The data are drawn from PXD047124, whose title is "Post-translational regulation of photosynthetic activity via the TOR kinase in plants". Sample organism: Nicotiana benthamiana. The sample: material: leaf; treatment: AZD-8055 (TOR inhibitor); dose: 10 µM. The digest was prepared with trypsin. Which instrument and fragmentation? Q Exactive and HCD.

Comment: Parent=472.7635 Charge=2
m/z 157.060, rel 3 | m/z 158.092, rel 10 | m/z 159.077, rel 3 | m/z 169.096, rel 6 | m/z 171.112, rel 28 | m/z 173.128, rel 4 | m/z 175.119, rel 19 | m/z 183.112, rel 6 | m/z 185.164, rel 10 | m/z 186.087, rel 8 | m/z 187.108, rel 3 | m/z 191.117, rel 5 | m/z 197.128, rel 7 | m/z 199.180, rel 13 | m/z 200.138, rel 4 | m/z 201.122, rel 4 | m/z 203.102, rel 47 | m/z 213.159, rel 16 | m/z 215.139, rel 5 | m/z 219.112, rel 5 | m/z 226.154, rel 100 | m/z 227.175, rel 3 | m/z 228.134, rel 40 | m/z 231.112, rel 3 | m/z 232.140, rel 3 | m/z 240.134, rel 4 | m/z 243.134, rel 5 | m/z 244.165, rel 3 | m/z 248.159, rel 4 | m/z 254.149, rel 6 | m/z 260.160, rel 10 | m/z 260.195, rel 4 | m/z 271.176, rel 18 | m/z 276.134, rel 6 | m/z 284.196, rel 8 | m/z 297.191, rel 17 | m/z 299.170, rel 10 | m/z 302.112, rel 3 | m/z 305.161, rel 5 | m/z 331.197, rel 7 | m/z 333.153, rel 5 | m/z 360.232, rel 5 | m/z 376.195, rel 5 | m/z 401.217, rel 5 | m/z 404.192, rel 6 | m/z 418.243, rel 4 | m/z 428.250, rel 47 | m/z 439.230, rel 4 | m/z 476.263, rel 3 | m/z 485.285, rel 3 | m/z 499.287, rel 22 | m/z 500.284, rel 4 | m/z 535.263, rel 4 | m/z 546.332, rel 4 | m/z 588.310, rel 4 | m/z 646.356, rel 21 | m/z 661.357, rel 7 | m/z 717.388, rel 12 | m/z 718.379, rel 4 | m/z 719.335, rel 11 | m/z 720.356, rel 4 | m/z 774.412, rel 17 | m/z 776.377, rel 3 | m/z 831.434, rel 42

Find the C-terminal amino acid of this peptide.
Serine (S).

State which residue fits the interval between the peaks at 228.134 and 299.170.
Gap 71.036: alanine (A), residue mass 71.037.

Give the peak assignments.
int. AP at 169.096, b2 at 171.112, int. GGA at 186.087, int. AF-CO at 191.117, a3 at 200.138, y2 at 203.102, int. AF at 219.112, int. PK at 226.154, b3 at 228.134, a4 at 271.176, int. GAF at 276.134, int. APK at 297.191, b4 at 299.170, y3 at 331.197, int. GGAF at 333.153, y4 at 428.250, y5 at 499.287, y6 at 646.356, y7 at 717.388, y8 at 774.412, y9 at 831.434

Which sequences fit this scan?
LGGAFAPKPS
Assignment confidence: 99%
Other possibilities: none in contention

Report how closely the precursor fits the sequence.
The error is -0.3 ppm relative to the theoretical m/z of 472.7636.

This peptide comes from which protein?
40S ribosomal protein S4 (LOC104240848, A0A1U7Y472, Nicotiana sylvestris), residues 23 to 32 (other genes whose proteins hold it: 8).

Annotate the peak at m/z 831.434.
The ion observed at m/z 831.434 is y9. It represents the last 9 residues (GGAFAPKPS), charge 1+.